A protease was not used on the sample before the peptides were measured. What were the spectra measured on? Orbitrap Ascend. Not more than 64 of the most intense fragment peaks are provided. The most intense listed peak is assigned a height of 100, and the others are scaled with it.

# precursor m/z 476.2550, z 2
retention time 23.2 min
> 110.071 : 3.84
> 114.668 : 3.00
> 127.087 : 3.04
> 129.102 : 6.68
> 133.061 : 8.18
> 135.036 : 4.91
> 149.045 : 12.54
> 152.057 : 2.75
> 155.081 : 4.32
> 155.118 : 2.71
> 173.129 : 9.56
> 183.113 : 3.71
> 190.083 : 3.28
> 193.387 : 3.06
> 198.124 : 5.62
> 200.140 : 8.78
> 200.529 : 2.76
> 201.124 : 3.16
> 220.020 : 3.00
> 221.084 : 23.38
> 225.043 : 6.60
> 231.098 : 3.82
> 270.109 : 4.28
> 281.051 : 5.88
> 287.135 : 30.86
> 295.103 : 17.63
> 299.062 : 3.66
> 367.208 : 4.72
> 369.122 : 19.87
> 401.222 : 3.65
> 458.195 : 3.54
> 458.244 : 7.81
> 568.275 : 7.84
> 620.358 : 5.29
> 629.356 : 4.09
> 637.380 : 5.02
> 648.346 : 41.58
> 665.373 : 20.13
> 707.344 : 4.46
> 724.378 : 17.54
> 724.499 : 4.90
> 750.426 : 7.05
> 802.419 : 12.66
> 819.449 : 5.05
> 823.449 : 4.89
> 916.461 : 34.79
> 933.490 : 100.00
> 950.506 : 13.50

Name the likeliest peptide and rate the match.
QVRPPSPGN - very high, 99%

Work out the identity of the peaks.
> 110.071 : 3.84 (?)
> 114.668 : 3.00 (?)
> 127.087 : 3.04 (?)
> 129.102 : 6.68 (?)
> 133.061 : 8.18 (y1)
> 135.036 : 4.91 (?)
> 149.045 : 12.54 (?)
> 152.057 : 2.75 (?)
> 155.081 : 4.32 (?)
> 155.118 : 2.71 (?)
> 173.129 : 9.56 (?)
> 183.113 : 3.71 (?)
> 190.083 : 3.28 (y2)
> 193.387 : 3.06 (?)
> 198.124 : 5.62 (?)
> 200.140 : 8.78 (a2)
> 200.529 : 2.76 (?)
> 201.124 : 3.16 (?)
> 220.020 : 3.00 (?)
> 221.084 : 23.38 (?)
> 225.043 : 6.60 (?)
> 231.098 : 3.82 (?)
> 270.109 : 4.28 (y3-NH3)
> 281.051 : 5.88 (?)
> 287.135 : 30.86 (y3)
> 295.103 : 17.63 (?)
> 299.062 : 3.66 (?)
> 367.208 : 4.72 (b3-NH3)
> 369.122 : 19.87 (?)
> 401.222 : 3.65 (b8-H2O^2)
> 458.195 : 3.54 (?)
> 458.244 : 7.81 (?)
> 568.275 : 7.84 (y6)
> 620.358 : 5.29 (?)
> 629.356 : 4.09 (?)
> 637.380 : 5.02 (a6)
> 648.346 : 41.58 (b6-NH3)
> 665.373 : 20.13 (b6)
> 707.344 : 4.46 (y7-NH3)
> 724.378 : 17.54 (y7)
> 724.499 : 4.90 (?)
> 750.426 : 7.05 (?)
> 802.419 : 12.66 (b8-NH3)
> 819.449 : 5.05 (b8)
> 823.449 : 4.89 (y8)
> 916.461 : 34.79 (?)
> 933.490 : 100.00 (?)
> 950.506 : 13.50 (?)